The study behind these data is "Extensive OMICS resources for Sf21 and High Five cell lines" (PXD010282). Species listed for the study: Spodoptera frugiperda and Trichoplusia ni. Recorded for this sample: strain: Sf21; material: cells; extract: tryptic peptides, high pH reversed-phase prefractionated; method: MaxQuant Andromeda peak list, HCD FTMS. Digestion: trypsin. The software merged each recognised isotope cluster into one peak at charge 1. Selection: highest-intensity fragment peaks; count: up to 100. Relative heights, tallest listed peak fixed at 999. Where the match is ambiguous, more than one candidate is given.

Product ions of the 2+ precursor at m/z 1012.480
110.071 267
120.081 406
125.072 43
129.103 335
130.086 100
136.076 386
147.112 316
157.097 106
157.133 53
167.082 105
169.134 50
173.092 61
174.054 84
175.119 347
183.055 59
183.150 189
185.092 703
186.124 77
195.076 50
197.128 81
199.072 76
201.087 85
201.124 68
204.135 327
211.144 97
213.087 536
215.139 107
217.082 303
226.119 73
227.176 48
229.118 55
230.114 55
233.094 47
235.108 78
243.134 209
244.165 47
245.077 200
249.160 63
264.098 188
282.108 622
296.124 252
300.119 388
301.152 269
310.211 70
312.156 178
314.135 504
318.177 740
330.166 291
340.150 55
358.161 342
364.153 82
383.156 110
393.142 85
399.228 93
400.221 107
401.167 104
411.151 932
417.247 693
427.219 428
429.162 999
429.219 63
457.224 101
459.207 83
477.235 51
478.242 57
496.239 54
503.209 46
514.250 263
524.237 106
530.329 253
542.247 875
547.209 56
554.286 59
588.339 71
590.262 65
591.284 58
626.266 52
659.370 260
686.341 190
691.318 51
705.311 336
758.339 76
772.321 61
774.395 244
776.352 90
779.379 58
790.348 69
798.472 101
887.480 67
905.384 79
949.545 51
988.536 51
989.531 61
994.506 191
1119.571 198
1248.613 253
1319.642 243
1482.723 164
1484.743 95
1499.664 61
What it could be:
1. DPSELYAEMTIDEIVNGK (99%)
Theoretical neutral mass: 2022.9456 Da | Matched intensity: 78% | Backbone bonds with an ion: 16 of 17 | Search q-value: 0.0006 | Neutral mass: 2022.945 Da
Explained peaks:
b4+ 429.162
b4-H2O+ 411.151
b5+ 542.247
y3+ 318.177
a2+ 185.092
y4+ 417.247
b3-H2O+ 282.108
b2+ 213.087
internal-PSE 314.135
internal-PSEL 427.219
b3+ 300.119
imm Y 136.076
internal-IDE 358.161
b6+ 705.311
y1-H2O+ 129.103
y2+ 204.135
y1+ 147.112
internal-SE 217.082
internal-SEL 330.166
y3-NH3+ 301.152
a5+ 514.250
y6+ 659.370
y11+ 1248.613
y5+ 530.329
internal-PSE-H2O 296.124
y7+ 774.395
y12+ 1319.642
internal-EL 243.134
internal-DE 245.077
y10+ 1119.571
internal-SEL-H2O 312.156
y13+ 1482.723
internal-TI 215.139
y4-NH3+ 400.221
b5-H2O+ 524.237
a4+ 401.167
y1-NH3+ 130.086
b7+ 776.352
internal-AE 201.087
internal-TIDE 459.207
internal-YAE 364.153
internal-TI-H2O 197.128
b8+ 905.384
internal-YA 235.108
y2-H2O+ 186.124
b7-H2O+ 758.339
internal-SE-H2O 199.072
internal-ID-CO 201.124
y8+ 887.480
internal-AE-CO 173.092
y9+ iso1 989.531
internal-ID 229.118
internal-IDE-H2O 340.150
y9+ 988.536
internal-ELYA 477.235
b2-H2O+ 195.076
internal-MT 233.094